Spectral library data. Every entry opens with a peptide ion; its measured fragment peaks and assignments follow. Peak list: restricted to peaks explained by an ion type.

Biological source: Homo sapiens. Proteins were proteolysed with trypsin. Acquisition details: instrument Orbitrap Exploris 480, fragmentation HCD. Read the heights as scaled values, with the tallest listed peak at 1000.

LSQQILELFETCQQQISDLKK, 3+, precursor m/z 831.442
120.081 (1000) "immonium F"
129.102 (741) "y(1)-18"
243.133 (612) "internal-LE"
1190.622 (604) "y(10)"
1291.661 (599) "y(11)"
1567.773 (598) "y(13)"
1420.712 (535) "y(12)"
201.124 (534) "b(2)"
590.349 (525) "y(5)"
457.240 (520) "b(4)"
356.218 (414) "internal-ILE"
173.129 (382) "a(2)"
344.156 (375) "internal-SQQ"
257.125 (360) "internal-QQ"
784.391 (360) "y(13)(2+)"
215.139 (359) "internal-LE-28"
959.563 (335) "y(8)"
703.441 (332) "y(6)"
147.113 (319) "y(1)"
962.000 (316) "y(16)(2+)"
242.151 (305) "internal-QI"
216.098 (286) "internal-SQ"
275.207 (280) "y(2)"
214.156 (255) "internal-QI-28"
1680.870 (253) "y(14)"
841.435 (244) "y(14)(2+) M+1"
311.172 (229) "b(3)-18"
388.292 (228) "y(3)"
277.119 (212) "internal-FE"
840.929 (211) "y(14)(2+)"
905.455 (209) "y(15)(2+)"
570.323 (202) "b(5)"
1087.611 (192) "y(9)"
440.219 (187) "b(4)-17"
233.164 (179) "internal-LF-28"
316.151 (177) "internal-ISD"
227.176 (177) "internal-IL"
130.087 (172) "y(1)-17"
814.473 (172) "y(7)-17"
199.181 (169) "internal-IL-28"
390.203 (168) "internal-ELF"
261.161 (163) "internal-LF"
942.520 (163) "y(8)-17"
ID confidence: almost certain, 99%